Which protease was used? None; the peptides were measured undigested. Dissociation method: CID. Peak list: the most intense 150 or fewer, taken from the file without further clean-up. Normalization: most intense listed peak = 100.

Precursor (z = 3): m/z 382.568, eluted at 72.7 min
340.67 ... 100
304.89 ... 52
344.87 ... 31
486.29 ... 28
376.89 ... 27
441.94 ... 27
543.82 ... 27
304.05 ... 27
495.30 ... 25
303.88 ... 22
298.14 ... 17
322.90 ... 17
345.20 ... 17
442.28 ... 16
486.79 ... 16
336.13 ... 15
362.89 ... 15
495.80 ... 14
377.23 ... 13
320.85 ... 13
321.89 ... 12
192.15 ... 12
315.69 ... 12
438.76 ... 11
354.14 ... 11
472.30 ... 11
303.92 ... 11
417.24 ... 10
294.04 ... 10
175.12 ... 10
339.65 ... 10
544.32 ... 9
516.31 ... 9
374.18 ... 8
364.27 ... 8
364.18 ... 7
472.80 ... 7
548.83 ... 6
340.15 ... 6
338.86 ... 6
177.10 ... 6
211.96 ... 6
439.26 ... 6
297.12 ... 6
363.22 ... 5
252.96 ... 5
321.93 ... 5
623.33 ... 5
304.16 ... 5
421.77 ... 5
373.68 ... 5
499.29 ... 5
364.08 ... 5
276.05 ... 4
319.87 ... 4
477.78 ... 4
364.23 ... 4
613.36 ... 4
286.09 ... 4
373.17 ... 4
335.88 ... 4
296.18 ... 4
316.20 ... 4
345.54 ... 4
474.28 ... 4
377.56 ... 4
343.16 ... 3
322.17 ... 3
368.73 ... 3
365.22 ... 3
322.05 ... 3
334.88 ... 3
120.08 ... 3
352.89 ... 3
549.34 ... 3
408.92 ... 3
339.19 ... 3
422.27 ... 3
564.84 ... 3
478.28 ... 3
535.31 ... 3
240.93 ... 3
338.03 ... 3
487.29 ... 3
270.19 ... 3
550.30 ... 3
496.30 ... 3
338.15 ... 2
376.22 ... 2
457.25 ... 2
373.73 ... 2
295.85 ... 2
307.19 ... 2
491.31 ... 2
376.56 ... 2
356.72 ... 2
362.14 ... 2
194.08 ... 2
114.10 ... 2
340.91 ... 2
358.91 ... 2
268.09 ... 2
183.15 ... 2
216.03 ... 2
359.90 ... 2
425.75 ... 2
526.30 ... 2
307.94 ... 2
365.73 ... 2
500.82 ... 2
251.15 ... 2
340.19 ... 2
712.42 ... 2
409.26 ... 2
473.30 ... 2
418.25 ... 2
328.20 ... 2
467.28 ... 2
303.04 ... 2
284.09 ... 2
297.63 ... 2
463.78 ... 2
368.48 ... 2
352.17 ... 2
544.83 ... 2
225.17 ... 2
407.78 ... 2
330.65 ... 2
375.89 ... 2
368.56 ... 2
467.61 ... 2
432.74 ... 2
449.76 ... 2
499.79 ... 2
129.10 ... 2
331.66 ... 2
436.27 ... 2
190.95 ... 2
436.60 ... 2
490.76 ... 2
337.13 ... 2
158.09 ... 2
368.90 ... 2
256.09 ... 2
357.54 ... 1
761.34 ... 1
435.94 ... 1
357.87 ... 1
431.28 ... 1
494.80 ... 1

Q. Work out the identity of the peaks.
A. 175.12 [y1 +R] | 304.16 [y2 +E] | 417.24 [y3 +L] | 516.31 [y4 +V] | 438.76 [y7²⁺ +FGR] | 495.30 [y8²⁺ +L] | 270.19 [b2 +RL] | 474.28 [b4 +FG] | 315.69 [b5²⁺ +R] | 365.22 [b6²⁺ +V] | 421.77 [b7²⁺ +L] | 486.29 [b8²⁺ +E] | 158.09 [y1-NH3] | 499.29 [y4-NH3] | 328.20 [y5-NH3²⁺] | 457.25 [b4-NH3] | 613.36 [b5-NH3] | 307.19 [b5-NH3²⁺] | 712.42 [b6-NH3] | 356.72 [b6-NH3²⁺] | 477.78 [b8-NH3²⁺] | 376.56 [prec-H2O³⁺] | 376.89 [prec-NH3³⁺] | 120.08 [imm. F] | 316.20 [b5²⁺ 13C] | 377.23 [prec-NH3³⁺ 13C] | 377.56 [prec-NH3³⁺ 13C2] | 418.25 [y3 13C] | 422.27 [b7²⁺ 13C] | 439.26 [y7²⁺ 13C] | 478.28 [b8-NH3²⁺ 13C] | 486.79 [b8²⁺ 13C] | 495.80 [y8²⁺ 13C] | 496.30 [y8²⁺ 13C2]

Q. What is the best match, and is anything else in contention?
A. RLFGRVLER, 0.99

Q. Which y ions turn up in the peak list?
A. y1, y2, y3, y4, y7 and y8.